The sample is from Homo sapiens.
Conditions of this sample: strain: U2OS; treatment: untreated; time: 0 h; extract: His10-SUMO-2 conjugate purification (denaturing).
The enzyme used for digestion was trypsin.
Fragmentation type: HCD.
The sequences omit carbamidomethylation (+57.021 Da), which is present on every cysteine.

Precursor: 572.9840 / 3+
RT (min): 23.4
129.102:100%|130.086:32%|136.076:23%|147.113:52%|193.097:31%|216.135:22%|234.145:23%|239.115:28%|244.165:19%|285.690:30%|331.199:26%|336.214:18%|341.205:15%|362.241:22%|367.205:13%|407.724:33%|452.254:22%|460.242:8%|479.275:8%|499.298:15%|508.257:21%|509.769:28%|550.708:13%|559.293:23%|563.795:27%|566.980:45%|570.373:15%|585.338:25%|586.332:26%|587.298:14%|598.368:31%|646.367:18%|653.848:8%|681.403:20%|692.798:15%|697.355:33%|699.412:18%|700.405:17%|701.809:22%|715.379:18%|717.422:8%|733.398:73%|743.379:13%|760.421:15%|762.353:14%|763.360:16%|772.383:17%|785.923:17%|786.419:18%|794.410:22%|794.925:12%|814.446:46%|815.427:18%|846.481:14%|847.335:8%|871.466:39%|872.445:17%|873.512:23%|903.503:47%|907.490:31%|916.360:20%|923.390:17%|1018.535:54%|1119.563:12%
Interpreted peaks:
* 147.113 = y1
* 362.241 = y3
* 499.298 = y4
* 646.367 = y5
* 733.398 = y6
* 367.205 = y6++
* 846.481 = y7
* 903.503 = y8
* 452.254 = y8++
* 1018.535 = y9
* 509.769 = y9++
* 1119.563 = y10
* 794.925 = y14++
* 598.368 = b5
* 699.412 = b6
* 814.446 = b7
* 407.724 = b7++
* 871.466 = b8
* 785.923 = b14++
* 129.102 = y1-H2O
* 130.086 = y1-NH3
* 715.379 = y6-H2O
* 786.419 = y14-NH3++
* 681.403 = b6-H2O
* 341.205 = b6-H2O++
* 570.373 = a5
* 566.980 = p-H2O+++
* 216.135 = internal SK
Possible peptides:
1. KREALTN(deam)GLSFHSKK [almost certain, 99%]
Precursor mass error: -1.0 ppm
Intensity explained: 55%
Bond coverage: 10 of 14
Protein: Autism susceptibility gene 2 protein (AUTS2, Q8WXX7)
Position in protein: 125-139
Organism: Homo sapiens
Observed mass: 1715.930 Da